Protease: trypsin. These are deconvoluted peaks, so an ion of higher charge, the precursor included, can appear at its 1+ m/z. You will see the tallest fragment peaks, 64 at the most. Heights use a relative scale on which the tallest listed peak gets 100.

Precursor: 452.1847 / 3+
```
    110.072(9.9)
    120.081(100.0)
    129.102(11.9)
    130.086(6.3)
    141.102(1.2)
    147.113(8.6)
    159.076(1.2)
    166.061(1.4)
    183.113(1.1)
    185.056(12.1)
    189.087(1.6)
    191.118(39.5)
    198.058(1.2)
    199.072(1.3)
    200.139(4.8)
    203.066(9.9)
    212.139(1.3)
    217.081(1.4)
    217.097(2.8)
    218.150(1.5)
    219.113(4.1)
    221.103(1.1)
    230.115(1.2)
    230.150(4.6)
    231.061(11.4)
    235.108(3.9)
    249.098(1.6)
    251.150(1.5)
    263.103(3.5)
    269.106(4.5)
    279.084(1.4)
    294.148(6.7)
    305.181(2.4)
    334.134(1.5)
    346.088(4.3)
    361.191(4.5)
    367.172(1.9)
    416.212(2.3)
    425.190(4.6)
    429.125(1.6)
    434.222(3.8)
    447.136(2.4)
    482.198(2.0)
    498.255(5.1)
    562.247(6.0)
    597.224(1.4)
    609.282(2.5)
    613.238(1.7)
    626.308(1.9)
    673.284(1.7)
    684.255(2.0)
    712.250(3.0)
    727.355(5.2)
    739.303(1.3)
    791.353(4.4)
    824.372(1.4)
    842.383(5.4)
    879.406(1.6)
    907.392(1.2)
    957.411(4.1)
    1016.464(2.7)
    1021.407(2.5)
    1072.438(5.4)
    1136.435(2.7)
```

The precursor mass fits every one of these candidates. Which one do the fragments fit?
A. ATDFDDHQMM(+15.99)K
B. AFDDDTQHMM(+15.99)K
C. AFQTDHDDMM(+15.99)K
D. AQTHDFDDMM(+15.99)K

AFDDDTQHMM(+15.99)K, candidate B.

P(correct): 95%
Assignments: 110.07 -> imm(H) | 120.08 -> imm(F) | 129.10 -> y1-H2O | 130.09 -> y1-NH3 | 147.11 -> y1 | 189.09 -> internal DT-CO | 191.12 -> a2 | 199.07 -> internal DT-H2O | 203.07 -> internal DD-CO | 217.08 -> internal DT | 219.11 -> b2 | 230.12 -> internal TQ | 230.15 -> y2-CH4SO | 231.06 -> internal DD | 235.11 -> internal FD-CO | 263.10 -> internal FD | 269.11 -> internal HM | 279.08 -> internal MM(+15.99) | 294.15 -> y2 | 346.09 -> internal DDD | 361.19 -> y3-CH4SO | 367.17 -> internal TQH | 425.19 -> y3 | 447.14 -> internal DDDT | 482.20 -> internal DTQH | 562.25 -> y4 | 626.31 -> y5-CH4SO | 673.28 -> y5-NH3 | 727.36 -> y6-CH4SO | 791.35 -> y6 | 842.38 -> y7-CH4SO | 957.41 -> y8-CH4SO | 1021.41 -> y8 | 1072.44 -> y9-CH4SO | 1136.44 -> y9